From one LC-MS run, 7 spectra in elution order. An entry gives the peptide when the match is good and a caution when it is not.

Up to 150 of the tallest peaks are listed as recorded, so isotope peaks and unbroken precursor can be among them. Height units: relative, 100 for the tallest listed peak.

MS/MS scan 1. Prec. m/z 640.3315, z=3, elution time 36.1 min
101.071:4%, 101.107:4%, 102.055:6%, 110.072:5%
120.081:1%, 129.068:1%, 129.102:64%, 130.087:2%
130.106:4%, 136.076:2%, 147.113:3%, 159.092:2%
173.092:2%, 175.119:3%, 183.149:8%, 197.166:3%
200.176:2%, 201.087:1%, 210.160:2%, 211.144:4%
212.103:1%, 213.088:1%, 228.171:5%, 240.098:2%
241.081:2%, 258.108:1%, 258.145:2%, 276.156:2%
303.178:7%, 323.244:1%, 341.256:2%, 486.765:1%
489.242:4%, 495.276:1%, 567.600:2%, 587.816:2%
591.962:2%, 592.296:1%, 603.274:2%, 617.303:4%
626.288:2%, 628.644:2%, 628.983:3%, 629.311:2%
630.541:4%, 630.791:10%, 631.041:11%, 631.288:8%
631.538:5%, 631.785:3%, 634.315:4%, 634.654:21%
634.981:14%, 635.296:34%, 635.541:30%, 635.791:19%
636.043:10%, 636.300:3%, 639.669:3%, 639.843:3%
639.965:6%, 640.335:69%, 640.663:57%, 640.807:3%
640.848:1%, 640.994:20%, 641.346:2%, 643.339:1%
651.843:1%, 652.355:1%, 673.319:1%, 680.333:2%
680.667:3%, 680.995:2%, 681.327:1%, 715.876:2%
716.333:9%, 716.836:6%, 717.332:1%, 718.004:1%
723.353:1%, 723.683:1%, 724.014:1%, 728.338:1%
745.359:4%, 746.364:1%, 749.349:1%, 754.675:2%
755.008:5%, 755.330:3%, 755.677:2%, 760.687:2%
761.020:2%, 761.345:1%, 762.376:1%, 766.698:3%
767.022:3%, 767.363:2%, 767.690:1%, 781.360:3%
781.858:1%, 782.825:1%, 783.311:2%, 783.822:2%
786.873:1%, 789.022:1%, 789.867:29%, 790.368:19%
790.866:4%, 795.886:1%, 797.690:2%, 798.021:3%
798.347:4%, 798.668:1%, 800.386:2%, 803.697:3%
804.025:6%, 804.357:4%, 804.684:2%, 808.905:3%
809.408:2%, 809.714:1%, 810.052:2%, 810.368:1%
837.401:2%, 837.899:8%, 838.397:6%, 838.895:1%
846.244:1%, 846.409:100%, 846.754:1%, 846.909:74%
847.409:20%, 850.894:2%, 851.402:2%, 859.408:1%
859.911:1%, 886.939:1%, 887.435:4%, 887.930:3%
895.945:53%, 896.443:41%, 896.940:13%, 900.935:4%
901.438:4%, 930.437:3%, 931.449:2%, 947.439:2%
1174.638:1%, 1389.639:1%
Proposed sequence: no reliable match
Observed mass: 1917.973 Da

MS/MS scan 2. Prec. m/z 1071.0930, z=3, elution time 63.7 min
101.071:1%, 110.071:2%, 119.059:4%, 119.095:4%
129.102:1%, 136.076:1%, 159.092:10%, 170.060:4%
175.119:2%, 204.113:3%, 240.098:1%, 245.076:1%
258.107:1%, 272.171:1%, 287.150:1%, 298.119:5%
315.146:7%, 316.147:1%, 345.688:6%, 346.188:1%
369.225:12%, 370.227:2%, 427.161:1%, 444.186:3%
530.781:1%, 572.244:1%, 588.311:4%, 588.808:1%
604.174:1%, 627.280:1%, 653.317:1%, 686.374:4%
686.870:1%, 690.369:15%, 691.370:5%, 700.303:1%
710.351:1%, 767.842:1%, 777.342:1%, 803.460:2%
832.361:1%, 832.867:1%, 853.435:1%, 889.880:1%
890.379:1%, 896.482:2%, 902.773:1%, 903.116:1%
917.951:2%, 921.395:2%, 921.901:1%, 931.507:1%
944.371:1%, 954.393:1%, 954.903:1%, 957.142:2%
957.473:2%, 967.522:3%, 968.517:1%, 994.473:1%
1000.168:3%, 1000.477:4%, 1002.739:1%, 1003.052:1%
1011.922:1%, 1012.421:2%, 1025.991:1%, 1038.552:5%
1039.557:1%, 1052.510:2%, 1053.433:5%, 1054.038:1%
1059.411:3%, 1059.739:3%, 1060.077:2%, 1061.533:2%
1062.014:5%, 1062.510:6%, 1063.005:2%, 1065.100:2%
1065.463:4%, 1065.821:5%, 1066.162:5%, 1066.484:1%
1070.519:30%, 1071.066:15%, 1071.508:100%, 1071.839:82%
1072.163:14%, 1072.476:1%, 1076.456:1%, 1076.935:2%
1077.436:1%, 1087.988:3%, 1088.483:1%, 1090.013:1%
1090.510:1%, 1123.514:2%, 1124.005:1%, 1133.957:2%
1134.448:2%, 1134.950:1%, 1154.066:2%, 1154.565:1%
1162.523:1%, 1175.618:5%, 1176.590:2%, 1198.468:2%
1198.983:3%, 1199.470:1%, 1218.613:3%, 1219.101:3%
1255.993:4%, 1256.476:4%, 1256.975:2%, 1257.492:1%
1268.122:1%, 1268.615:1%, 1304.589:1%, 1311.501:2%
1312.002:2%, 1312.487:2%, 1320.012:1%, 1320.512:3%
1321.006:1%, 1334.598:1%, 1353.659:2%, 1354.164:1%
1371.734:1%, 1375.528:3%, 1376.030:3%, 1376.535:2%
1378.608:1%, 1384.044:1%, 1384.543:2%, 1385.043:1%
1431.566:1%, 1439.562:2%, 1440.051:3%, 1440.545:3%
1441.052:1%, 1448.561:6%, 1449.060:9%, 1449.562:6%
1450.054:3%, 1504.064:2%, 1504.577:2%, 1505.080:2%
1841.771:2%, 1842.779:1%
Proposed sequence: not identified
Observed mass: 3210.257 Da
A peptide near this m/z would explain some peaks: VDEYGNVEKQTDEYGNPVHAASVTYVATR, 3+, precursor 1071.51. Ions: 175.119 -> y(1), 777.342 -> b(7), 896.482 -> y(8), 967.522 -> y(9), 1038.552 -> y(10), 1175.618 -> y(11), 1371.734 -> y(13), 1378.608 -> b(12), 1841.771 -> b(16)

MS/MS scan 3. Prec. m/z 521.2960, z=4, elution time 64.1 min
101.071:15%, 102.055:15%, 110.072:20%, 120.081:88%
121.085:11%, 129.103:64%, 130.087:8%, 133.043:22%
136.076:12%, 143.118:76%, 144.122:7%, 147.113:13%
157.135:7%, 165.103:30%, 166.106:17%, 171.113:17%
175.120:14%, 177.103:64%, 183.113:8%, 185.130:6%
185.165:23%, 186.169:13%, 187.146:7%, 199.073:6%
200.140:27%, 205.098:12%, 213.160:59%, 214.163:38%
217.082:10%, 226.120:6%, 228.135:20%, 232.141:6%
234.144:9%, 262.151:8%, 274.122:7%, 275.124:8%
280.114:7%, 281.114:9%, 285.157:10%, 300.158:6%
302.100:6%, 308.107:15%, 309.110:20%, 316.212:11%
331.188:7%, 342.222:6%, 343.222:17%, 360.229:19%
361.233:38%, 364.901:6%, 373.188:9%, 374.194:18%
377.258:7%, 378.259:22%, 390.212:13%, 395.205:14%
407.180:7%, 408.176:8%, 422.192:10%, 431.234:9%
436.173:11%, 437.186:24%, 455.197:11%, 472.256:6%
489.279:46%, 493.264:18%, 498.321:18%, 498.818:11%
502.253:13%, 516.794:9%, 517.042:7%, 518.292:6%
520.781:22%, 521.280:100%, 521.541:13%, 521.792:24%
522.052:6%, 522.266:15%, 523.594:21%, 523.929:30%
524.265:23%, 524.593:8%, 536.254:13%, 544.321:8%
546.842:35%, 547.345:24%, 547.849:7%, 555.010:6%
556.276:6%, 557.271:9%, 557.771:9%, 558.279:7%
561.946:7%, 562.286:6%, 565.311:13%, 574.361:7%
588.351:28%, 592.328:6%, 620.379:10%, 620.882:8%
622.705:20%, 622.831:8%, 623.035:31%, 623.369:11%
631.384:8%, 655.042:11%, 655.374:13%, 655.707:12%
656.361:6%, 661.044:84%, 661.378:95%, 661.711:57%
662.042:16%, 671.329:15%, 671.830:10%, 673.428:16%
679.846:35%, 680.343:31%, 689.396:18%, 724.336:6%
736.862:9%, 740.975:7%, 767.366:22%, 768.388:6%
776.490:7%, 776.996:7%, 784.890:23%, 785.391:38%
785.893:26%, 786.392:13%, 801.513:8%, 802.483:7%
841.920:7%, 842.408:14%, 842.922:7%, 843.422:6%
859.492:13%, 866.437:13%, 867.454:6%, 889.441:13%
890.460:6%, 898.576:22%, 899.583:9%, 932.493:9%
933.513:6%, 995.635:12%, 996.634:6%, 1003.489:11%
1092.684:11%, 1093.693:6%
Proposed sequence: TDGEQALKFPPPKVIQVSK (0.99)
Calculated monoisotopic mass: 2081.1521 Da
Error: +1.3 ppm
Intensity explained: 32%
Cleavages seen: 13 of 18
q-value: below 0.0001
Observed mass: 2081.155 Da
Stretches of unproven order: G3-Q5, L7-K8, I15-V17
Fragment assignments: 101.071 -> imm(Q), 102.055 -> imm(E), 120.081 -> imm(F), 121.085 -> imm(F) isotope, 129.103 -> y(1)-H2O, 130.087 -> y(1)-NH3, 147.113 -> y(1), 199.073 -> b(2)-H2O, 217.082 -> b(2), 234.144 -> y(2), 302.100 -> DGE internal, 364.901 -> y(10)+++, 498.321 -> y(9)++, 498.818 -> y(9)++ isotope, 516.794 -> p-H2O++++, 517.042 -> p-NH3++++, 546.842 -> y(10)++, 547.345 -> y(10)++ isotope, 547.849 -> y(10)++ 2nd isotope, 574.361 -> y(5), 620.379 -> y(11)++, 620.882 -> y(11)++ isotope, 622.705 -> y(17)+++, 623.035 -> y(17)+++ isotope, 623.369 -> y(17)+++ 2nd isotope, 661.044 -> y(18)+++, 661.378 -> y(18)+++ isotope, 661.711 -> y(18)+++ 2nd isotope, 662.042 -> y(18)+++ 3rd isotope, 673.428 -> y(6), 740.975 -> y(13)++, 776.490 -> y(14)++, 776.996 -> y(14)++ isotope, 801.513 -> y(7), 898.576 -> y(8), 899.583 -> y(8) isotope, 995.635 -> y(9), 996.634 -> y(9) isotope, 1092.684 -> y(10), 1093.693 -> y(10) isotope
Further peaks fit a co-eluting peptide: GFNLQHVSDGLYGR, 3+, precursor 521.60. Ions: 175.120 -> y(1), 205.098 -> b(2), 232.141 -> y(2), 395.205 -> y(3), 565.311 -> y(5), 680.343 -> y(6), 866.437 -> y(8)

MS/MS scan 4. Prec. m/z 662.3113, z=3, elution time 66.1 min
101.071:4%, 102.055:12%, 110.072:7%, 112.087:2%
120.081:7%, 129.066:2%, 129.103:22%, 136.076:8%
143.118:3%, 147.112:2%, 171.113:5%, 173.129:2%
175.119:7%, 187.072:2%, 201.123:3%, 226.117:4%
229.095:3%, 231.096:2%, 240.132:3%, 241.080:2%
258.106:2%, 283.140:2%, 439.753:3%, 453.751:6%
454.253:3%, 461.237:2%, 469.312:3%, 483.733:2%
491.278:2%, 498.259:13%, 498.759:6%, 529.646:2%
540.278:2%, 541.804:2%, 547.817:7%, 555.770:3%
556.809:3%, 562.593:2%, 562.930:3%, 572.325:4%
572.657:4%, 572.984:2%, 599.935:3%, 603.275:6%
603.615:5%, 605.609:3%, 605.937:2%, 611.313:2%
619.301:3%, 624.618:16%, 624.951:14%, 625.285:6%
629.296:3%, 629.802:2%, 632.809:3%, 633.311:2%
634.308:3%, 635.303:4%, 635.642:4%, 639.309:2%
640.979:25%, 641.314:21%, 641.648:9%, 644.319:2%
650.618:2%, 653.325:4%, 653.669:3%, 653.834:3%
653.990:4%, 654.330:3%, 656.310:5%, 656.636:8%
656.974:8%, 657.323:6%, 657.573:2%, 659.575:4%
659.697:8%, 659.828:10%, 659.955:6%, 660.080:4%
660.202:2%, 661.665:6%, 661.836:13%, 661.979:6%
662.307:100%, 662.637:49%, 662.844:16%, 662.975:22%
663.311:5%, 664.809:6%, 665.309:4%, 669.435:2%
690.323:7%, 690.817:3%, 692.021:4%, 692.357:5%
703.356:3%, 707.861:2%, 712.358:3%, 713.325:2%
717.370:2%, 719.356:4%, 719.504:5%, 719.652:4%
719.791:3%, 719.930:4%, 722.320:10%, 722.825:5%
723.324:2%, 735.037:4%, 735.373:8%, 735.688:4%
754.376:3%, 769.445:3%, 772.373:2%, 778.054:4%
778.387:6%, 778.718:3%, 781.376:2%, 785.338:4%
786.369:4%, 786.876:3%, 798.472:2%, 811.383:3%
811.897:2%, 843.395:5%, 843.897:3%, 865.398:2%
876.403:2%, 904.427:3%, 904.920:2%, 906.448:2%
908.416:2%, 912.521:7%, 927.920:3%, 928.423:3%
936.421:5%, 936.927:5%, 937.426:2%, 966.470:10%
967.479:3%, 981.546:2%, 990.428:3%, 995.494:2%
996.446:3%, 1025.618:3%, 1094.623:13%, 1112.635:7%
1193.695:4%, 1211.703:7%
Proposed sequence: no peptide assigned
Observed mass: 1983.912 Da

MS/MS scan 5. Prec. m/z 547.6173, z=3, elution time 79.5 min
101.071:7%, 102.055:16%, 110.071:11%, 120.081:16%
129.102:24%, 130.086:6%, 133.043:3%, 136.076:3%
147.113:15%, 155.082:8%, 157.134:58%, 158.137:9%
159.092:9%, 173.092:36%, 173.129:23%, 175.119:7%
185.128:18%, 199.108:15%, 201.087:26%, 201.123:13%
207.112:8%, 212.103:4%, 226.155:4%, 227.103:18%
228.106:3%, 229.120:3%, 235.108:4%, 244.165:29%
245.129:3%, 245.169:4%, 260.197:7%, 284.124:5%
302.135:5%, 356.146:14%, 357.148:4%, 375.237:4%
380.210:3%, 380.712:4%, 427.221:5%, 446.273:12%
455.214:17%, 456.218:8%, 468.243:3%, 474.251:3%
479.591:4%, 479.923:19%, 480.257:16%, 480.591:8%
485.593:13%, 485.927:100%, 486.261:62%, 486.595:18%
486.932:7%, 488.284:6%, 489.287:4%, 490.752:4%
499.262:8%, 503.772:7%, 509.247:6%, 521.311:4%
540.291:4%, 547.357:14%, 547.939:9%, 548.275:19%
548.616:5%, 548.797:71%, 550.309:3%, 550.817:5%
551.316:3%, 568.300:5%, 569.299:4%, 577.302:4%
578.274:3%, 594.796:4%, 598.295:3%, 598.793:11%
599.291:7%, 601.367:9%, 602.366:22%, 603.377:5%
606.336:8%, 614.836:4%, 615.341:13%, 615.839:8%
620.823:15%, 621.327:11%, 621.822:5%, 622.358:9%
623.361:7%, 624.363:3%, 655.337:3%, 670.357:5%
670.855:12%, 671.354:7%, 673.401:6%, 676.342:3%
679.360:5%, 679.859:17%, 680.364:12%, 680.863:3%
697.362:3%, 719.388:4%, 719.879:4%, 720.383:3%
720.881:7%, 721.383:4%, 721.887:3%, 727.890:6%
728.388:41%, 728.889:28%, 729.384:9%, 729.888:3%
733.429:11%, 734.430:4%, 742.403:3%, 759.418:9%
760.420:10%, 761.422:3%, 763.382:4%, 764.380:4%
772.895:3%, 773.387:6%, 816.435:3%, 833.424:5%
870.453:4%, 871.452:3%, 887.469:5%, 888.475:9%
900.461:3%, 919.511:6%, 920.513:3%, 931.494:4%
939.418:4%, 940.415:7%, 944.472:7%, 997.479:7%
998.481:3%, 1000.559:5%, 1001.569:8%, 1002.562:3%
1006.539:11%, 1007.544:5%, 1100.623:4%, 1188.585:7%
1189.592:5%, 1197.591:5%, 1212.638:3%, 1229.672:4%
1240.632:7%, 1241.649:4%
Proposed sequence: none found
Observed mass: 1639.830 Da

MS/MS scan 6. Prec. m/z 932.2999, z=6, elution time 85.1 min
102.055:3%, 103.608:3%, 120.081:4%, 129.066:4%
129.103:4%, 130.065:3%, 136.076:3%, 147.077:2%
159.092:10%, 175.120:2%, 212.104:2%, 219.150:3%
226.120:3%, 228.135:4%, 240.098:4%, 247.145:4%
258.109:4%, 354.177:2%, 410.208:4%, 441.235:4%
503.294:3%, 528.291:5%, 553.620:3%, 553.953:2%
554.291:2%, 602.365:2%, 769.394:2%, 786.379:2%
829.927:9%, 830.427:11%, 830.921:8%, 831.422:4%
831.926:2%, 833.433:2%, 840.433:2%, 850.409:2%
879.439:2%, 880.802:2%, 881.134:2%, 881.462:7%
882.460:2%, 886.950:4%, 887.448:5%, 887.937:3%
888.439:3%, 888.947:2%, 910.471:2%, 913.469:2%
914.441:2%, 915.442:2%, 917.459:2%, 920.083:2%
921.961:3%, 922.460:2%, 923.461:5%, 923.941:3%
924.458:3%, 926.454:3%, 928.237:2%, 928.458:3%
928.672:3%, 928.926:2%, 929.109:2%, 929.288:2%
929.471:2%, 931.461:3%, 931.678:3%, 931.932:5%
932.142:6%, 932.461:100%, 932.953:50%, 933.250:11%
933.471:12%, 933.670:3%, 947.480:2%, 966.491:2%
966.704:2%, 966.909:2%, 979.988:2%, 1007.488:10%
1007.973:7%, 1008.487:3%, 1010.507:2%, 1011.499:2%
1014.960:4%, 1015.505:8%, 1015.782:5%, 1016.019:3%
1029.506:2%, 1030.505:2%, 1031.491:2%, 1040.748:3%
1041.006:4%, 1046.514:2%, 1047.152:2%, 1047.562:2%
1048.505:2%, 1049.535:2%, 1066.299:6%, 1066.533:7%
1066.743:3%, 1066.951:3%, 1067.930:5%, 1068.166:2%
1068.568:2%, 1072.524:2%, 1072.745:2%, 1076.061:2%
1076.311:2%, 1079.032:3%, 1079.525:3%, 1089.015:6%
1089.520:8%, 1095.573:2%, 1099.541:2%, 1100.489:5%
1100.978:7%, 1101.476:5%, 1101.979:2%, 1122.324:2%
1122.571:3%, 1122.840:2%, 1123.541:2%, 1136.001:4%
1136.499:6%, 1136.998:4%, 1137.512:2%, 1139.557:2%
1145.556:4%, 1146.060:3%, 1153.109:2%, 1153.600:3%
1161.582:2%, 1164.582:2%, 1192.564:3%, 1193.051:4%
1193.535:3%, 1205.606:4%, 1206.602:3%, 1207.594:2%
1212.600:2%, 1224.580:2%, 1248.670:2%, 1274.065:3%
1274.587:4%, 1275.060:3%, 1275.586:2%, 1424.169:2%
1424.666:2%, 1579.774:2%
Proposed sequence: none found
Observed mass: 5587.756 Da

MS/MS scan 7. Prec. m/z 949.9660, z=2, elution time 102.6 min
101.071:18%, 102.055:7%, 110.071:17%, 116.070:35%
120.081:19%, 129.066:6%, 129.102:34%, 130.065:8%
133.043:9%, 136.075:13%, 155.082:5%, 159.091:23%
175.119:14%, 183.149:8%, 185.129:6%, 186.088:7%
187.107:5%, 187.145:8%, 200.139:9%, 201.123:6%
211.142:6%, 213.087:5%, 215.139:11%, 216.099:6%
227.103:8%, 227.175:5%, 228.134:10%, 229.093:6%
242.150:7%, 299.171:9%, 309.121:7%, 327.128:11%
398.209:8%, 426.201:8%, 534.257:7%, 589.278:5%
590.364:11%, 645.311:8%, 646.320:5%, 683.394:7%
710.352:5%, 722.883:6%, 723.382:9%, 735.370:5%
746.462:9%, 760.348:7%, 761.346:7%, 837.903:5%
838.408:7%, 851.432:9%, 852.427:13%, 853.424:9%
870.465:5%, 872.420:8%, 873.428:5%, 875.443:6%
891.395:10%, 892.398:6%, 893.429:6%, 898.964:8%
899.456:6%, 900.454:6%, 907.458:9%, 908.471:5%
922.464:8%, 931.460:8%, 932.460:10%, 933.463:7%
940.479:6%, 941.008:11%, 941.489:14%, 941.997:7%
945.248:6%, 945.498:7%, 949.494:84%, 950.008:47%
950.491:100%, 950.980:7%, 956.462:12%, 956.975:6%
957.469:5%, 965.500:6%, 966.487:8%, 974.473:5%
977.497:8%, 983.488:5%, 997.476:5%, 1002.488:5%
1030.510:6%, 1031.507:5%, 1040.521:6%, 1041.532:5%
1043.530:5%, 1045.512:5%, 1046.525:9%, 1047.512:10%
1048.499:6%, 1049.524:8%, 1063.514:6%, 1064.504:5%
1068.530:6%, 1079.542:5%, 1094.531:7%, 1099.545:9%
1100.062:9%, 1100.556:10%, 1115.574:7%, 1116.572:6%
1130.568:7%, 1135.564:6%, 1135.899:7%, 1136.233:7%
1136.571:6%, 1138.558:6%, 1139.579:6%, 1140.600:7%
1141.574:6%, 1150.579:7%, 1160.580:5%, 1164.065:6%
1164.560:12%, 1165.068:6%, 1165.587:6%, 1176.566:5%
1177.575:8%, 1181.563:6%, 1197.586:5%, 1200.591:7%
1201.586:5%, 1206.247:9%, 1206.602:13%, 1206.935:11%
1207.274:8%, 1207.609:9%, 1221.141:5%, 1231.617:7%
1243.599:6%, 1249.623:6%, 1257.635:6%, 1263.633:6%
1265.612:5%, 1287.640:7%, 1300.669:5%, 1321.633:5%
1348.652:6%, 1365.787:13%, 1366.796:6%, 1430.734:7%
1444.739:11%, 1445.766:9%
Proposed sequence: unknown
Observed mass: 1897.917 Da

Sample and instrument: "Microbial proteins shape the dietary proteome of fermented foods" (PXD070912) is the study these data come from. The sample: material: tempeh; extract: SDS lysate, S-Trap tryptic peptides. The protein sample was treated with trypsin for digestion. The fragmentation method was HCD, and the measurements were made on Orbitrap Exploris 480.